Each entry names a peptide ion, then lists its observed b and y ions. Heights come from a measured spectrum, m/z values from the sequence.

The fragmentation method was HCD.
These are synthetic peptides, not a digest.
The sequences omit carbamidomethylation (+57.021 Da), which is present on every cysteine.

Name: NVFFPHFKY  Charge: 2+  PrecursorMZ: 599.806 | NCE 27
182.081;57 = y1
214.119;609 = b2
297.655;4 = y4²⁺
310.176;121 = y2
346.182;42 = y5²⁺
361.187;333 = b3
419.716;23 = y6²⁺
457.245;119 = y3
493.250;109 = y7²⁺
508.255;26 = b4
509.269;10 = b8²⁺
542.784;46 = y8²⁺
594.303;144 = y4
605.308;5 = b5
691.356;759 = y5
742.367;32 = b6
838.425;312 = y6
889.436;29 = b7
985.493;999 = y7
1017.531;11 = b8
1084.562;14 = y8

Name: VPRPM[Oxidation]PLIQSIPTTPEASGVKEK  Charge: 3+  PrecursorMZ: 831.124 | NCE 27
353.230;24 = b3
460.773;30 = b8²⁺
472.756;63 = y9²⁺
523.280;37 = y10²⁺
524.802;120 = b9²⁺
568.318;259 = b10²⁺
597.318;20 = b5
622.330;673 = y12²⁺
624.860;117 = b11²⁺
673.387;16 = b12²⁺
678.872;21 = y13²⁺
807.455;38 = b7
847.452;17 = y8
920.539;100 = b8
944.505;251 = y9
995.027;16 = b19²⁺
1045.552;43 = y10
1048.597;35 = b9
1135.629;94 = b10
1146.600;76 = y11
1243.653;999 = y12
1248.713;363 = b11
1443.769;26 = y14

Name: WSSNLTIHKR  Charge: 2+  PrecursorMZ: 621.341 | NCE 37
175.119;999 = y1
274.119;118 = b2
303.214;211 = y2
440.273;313 = y3
441.269;64 = y7²⁺
484.785;86 = y8²⁺
528.301;103 = y9²⁺
553.357;321 = y4
654.405;618 = y5
881.532;274 = y7
968.564;637 = y8
1055.596;527 = y9
1067.563;69 = b9

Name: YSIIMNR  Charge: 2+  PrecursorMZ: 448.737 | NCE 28
175.119;64 = y1
251.103;338 = b2
267.147;12 = y4²⁺
289.162;69 = y2
323.689;54 = y5²⁺
364.187;51 = b3
420.202;559 = y3
477.271;4 = b4
533.286;999 = y4
646.370;852 = y5
733.403;759 = y6